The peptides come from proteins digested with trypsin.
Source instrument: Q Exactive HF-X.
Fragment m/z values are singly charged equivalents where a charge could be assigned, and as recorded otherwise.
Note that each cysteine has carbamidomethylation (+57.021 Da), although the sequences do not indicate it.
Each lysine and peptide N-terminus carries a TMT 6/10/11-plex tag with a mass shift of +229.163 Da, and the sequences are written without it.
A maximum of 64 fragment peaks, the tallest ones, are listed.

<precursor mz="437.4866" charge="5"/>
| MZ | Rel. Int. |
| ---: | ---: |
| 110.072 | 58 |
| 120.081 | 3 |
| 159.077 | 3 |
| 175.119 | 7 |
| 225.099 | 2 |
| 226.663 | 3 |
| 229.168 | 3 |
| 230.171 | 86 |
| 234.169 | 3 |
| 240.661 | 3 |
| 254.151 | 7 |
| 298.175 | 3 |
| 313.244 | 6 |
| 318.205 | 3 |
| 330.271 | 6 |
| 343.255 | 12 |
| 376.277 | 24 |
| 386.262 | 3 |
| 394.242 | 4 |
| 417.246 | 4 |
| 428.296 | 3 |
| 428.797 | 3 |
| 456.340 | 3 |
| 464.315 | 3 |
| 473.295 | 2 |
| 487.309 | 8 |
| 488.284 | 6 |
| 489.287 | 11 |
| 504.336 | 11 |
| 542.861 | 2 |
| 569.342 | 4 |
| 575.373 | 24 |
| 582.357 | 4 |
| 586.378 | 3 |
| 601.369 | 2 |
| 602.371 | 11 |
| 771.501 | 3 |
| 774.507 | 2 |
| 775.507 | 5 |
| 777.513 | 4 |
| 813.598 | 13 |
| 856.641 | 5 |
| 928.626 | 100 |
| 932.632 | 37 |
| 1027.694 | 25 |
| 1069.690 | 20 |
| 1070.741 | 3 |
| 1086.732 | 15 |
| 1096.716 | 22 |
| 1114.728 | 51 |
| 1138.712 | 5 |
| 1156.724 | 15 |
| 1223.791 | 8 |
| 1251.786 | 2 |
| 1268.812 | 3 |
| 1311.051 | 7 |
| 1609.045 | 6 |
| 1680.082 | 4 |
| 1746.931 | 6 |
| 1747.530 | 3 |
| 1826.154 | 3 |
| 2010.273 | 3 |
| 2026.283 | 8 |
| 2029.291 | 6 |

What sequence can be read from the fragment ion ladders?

Precursor m/z 437.4866, charge 5+, neutral mass 2182.397 Da.

y series, C-terminal residue first, counted from water plus a proton (19.018):
y1 376.277: +357.259 = K(+229.16)
y2 504.336: +128.059 = Q
y3 575.373: +71.037 = A
y4 932.632: +357.259 = K(+229.16)
y5 1069.690: +137.058 = H
y6 1156.724: +87.034 = S
Gap from the last y ion to MH+: 1026.68 = residues not identified by this step

b ladder, starting at 1.007 for a proton, read from the N-terminus:
b1 343.255: +342.248 = L/I with the terminal +229.16
b2 456.340: +113.085 = L/I
b3 813.598: +357.258 = K(+229.16)
b4 928.626: +115.028 = D
b5 1027.694: +99.068 = V
b6 1114.728: +87.034 = S
b7 1251.786: +137.058 = H
b8 1609.045: +357.259 = K(+229.16)
b9 1680.082: +71.037 = A
Mass difference, last b ion to MH+ minus H2O: 485.31 = maybe K(+229.16) + Q; order not shown

We match the spectrum to LLKDVSHKAQK, calculated mass 2182.397 Da. These steps cannot tell L from I.

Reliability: 0.99
Ion assignments:
| m/z | ion |
|---|---|
| 376.28 | y1 |
| 504.34 | y2 |
| 575.37 | y3 |
| 932.63 | y4 |
| 1069.69 | y5 |
| 1156.72 | y6 |
| 343.26 | b1 |
| 456.34 | b2 |
| 813.60 | b3 |
| 928.63 | b4 |
| 1027.69 | b5 |
| 1114.73 | b6 |
| 1251.79 | b7 |
| 1609.05 | b8 |
| 1680.08 | b9 |
| 487.31 | y2-NH3 |
| 1138.71 | y6-H2O |
| 1096.72 | b6-H2O |
| 1086.73 | a6 |
| 1223.79 | a7 |
| 225.10 | int(SH) |
| 473.30 | int(KD) |
| 582.36 | int(SHK) |
| 586.38 | int(LKD) |
| 110.07 | imm(H) |
| 230.17 | intact tag |